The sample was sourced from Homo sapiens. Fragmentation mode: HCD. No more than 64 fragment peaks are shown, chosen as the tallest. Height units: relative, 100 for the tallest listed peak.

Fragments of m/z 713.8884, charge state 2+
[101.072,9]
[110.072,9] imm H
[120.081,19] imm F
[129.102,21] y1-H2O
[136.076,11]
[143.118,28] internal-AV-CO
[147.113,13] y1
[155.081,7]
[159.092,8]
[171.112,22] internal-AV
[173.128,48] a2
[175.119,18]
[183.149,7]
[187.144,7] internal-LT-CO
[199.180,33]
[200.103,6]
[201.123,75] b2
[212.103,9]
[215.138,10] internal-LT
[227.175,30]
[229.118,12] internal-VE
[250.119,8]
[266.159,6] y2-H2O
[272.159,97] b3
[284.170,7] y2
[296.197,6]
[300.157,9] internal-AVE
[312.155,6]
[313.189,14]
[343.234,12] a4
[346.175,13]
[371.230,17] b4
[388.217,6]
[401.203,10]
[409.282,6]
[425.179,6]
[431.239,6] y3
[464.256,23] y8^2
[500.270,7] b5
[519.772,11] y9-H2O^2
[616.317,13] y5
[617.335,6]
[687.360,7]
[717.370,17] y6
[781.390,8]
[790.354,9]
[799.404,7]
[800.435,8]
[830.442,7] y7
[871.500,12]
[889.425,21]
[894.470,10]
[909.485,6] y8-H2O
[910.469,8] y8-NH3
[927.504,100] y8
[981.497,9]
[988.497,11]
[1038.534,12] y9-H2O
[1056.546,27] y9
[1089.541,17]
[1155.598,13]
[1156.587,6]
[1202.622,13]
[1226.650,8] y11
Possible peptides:
1. SLAVEPLTANFHK: 0.99
Molecular formula: C65H103N17O19
Theoretical neutral mass: 1425.7616 Da
Matched intensity: 64%
Source protein: Gamma-glutamyl hydrolase (GGH, Q92820)
Location: 184-196
Observed mass: 1425.762 Da
Order not shown by the fragments: S1-L2, A9-N10